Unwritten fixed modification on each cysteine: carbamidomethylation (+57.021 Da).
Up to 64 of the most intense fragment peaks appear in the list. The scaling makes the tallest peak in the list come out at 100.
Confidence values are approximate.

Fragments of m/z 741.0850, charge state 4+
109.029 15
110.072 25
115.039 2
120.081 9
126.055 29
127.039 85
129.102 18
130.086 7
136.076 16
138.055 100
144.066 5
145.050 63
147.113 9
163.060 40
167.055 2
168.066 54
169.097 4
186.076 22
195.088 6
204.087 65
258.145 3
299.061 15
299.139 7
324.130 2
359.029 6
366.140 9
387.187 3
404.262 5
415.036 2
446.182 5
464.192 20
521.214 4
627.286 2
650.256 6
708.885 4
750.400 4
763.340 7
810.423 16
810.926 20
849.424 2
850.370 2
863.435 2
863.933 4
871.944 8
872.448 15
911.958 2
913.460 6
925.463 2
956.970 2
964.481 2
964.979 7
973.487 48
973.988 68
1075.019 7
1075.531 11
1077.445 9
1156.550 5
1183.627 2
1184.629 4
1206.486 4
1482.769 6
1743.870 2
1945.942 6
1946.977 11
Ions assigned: 147.113 = y1, 404.262 = y3, 708.885 = y12^2, 464.192 = b3, 521.214 = b4, 650.256 = b5, 763.340 = b6, 850.370 = b7, 129.102 = y1-H2O, 130.086 = y1-NH3, 446.182 = b3-H2O, 299.139 = a2, 138.055 = oxonium HexNAc fragment, 144.066 = oxonium HexNAc fragment, 168.066 = oxonium HexNAc-2H2O, 186.076 = oxonium HexNAc-H2O, 204.087 = oxonium HexNAc, 366.140 = oxonium HexHexNAc, 871.944 = Y0^2, 973.487 = Y1^2, 1075.019 = Y2^2, 195.088 = int HG, 324.130 = int HGE, 387.187 = int GELS, 110.072 = imm. H, 136.076 = imm. Y, 872.448 = Y0^2 13C, 973.988 = Y1^2 13C
Best candidate: YYHGELSYLN(HexNAc2Hex5)VTRK picked at isotope +2 (90%)
Molecular formula: C126H195N23O58; Calculated monoisotopic mass: 2958.3016 Da; Backbone bonds with an ion: 8 of 13; Neutral mass: 2960.311 Da (M+2 peak); Stretches of unproven order: Y8-V11, T12-R13

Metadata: The sample was taken from Mus musculus. Protease used: trypsin. Method used for fragmentation: HCD.